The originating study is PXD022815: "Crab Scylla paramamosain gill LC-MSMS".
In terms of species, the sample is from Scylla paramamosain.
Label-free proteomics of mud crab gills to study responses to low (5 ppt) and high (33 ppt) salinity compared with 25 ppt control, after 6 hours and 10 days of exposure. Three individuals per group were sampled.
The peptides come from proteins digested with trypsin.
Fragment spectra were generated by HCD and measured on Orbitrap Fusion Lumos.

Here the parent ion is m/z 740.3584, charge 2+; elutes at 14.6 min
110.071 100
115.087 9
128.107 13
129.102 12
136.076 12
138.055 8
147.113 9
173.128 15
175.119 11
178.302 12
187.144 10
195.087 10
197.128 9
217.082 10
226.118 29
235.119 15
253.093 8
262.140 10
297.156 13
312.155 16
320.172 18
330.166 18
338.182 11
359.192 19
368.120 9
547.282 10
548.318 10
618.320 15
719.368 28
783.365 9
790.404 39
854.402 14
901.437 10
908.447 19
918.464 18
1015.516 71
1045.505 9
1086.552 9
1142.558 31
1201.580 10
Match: ITDAPQATASTTM[Oxidation]R (fairly high)
Calculated mass: 1478.7035 Da
Precursor mass error: -0.9 ppm
Intensity explained: 41%
Bonds covered: 4 of 13
From protein: Eukaryotic translation initiation factor 6 (EIF6, A0AAW0T894)
Species: Scylla paramamosain
Ions assigned: {"1015.516": "y10-CH4SO", "790.404": "y8-CH4SO", "719.368": "y7-CH4SO", "330.166": "b3", "918.464": "y9-CH4SO", "312.155": "b3-H2O", "618.320": "y6-CH4SO", "854.402": "y8", "175.119": "y1", "547.282": "y5-CH4SO", "1201.580": "y12-CH4SO", "187.144": "a2", "783.365": "y7", "197.128": "b2-H2O", "1086.552": "y11-CH4SO"}